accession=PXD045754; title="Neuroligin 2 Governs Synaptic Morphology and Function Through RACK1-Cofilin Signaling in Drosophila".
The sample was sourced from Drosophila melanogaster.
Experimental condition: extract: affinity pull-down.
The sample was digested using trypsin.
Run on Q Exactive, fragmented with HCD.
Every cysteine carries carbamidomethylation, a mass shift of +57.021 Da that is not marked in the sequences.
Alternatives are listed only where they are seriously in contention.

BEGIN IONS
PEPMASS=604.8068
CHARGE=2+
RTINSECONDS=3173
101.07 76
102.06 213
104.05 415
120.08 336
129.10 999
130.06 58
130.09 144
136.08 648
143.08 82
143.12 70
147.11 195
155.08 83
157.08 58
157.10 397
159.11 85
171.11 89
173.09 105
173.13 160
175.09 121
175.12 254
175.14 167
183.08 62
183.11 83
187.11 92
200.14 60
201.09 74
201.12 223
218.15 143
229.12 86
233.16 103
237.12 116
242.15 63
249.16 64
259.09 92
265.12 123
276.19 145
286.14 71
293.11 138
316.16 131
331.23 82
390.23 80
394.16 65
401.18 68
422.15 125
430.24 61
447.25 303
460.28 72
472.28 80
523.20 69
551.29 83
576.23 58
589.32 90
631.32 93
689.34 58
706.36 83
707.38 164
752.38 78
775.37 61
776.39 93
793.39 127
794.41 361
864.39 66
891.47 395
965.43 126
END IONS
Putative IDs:
1) VSMPSGVNYVR	99%
Elemental formula: C52H85N15O16S; Monoisotopic mass: 1207.6019 Da; Precursor error: -2.4 ppm; Precursor neutral mass: 1207.599 Da; Order taken from the database: V1-S2, G6-V7, N8-V10
Identified fragments:
104.05  M immonium
136.08  Y immonium
159.11  a2
175.12  y1
187.11  b2
551.29  y4
707.38  y6
794.41  y7
891.47  y8